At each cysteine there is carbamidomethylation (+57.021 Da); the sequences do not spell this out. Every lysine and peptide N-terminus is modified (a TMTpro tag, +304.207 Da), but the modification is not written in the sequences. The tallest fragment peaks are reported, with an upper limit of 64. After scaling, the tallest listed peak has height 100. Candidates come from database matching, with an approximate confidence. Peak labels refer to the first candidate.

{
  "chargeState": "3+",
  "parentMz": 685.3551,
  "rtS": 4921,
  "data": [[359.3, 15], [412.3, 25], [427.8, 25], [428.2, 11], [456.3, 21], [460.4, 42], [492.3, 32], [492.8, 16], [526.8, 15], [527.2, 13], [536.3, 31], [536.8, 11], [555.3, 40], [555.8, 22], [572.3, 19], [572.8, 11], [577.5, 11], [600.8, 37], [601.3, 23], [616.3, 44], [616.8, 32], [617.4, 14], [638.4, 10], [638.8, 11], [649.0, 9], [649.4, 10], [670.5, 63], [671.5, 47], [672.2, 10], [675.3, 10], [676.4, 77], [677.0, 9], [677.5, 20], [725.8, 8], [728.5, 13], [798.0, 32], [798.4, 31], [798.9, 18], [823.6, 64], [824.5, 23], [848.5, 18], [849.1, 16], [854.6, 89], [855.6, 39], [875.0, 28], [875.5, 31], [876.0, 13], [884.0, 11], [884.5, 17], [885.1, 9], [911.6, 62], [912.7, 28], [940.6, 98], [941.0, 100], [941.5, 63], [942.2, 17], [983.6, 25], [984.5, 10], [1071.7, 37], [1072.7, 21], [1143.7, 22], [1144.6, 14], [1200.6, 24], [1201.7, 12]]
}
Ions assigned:
359.3	y3
427.8	y8²⁺
456.3	y9²⁺
460.4	y4
492.3	a2
536.3	y10²⁺
577.5	b3
600.8	b8²⁺
616.3	y11²⁺
649.4	b9²⁺
670.5	y6
676.4	b4
798.0	b12²⁺
823.6	b5
824.5	b5 isotope
848.5	b13²⁺
854.6	y8
855.6	y8 isotope
875.0	b14-H2O²⁺
884.0	b14²⁺
911.6	y9
912.7	y9 isotope
940.6	b15²⁺
983.6	b6
984.5	b6 isotope
1071.7	y10
1072.7	y10 isotope
1143.7	b7
1144.6	b7 isotope
1200.6	b8
1201.7	b8 isotope
Suggested sequence: SQGVFCCGPSPLTAIR (secure, 99%)
PTMs: only the fixed ones
Chemical formula: C82[13C]7H145N23[15N]2O26S2
Calculated monoisotopic mass: 2053.0410 Da
Mass error: +1.2 ppm
Matched intensity: 60%
Bonds covered: 12 of 15
Stretches of unproven order: S1-G3, P11-L12

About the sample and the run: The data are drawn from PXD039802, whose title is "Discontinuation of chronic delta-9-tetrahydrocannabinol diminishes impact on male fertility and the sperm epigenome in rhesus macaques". Organism(s): Macaca mulatta. The sample: run type: fraction series; material: seminal fluid; mixed conditions: pre-THC, moderate THC, heavy THC and post-discontinuation samples plus pooled reference. The digestion used trypsin. Instrument = Orbitrap Fusion. Low-resolution MS/MS; allow 0.5 m/z on fragment masses.